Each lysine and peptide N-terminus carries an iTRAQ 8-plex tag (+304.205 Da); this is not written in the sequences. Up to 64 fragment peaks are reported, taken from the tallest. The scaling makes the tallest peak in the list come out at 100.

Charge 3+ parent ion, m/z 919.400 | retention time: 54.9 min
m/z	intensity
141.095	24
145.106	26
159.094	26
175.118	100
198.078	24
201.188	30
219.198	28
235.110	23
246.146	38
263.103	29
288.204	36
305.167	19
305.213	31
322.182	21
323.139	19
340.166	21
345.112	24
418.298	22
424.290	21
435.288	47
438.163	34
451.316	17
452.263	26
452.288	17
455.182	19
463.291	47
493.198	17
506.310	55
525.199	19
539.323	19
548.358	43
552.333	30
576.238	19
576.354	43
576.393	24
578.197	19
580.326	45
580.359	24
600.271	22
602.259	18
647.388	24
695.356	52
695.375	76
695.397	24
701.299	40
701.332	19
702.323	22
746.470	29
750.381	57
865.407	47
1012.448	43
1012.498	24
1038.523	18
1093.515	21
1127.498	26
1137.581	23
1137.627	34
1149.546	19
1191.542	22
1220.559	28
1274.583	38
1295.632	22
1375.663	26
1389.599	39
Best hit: FQDPQNDAFDFDFDEDAIFR
Confidence: 0.99
Cleavages seen: 11 of 19
Organism: Arachis hypogaea
Annotation: 175.12 [y_1] | 305.17 [y_2-NH3] | 305.21 [whole tag] | 322.18 [y_2] | 424.29 [a_1] | 452.29 [b_1] | 506.31 [y_4] | 525.20 [int. FDFD] | 695.38 [b_3] | 750.38 [y_6] | 865.41 [y_7] | 1127.50 [y_9] | 1149.55 [b_7] | 1274.58 [y_10] | 1389.60 [y_11]

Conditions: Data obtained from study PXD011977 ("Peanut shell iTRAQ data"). Species of origin: Arachis hypogaea. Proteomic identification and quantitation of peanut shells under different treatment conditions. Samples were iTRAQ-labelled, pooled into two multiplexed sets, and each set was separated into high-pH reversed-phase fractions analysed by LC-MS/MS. Conditions of this sample: run type: fraction series; material: shell; extract: high-pH reversed-phase peptide fraction; itraq channels: mixed treatment conditions. Proteolytic enzyme: trypsin. The instrument used was TripleTOF 5600.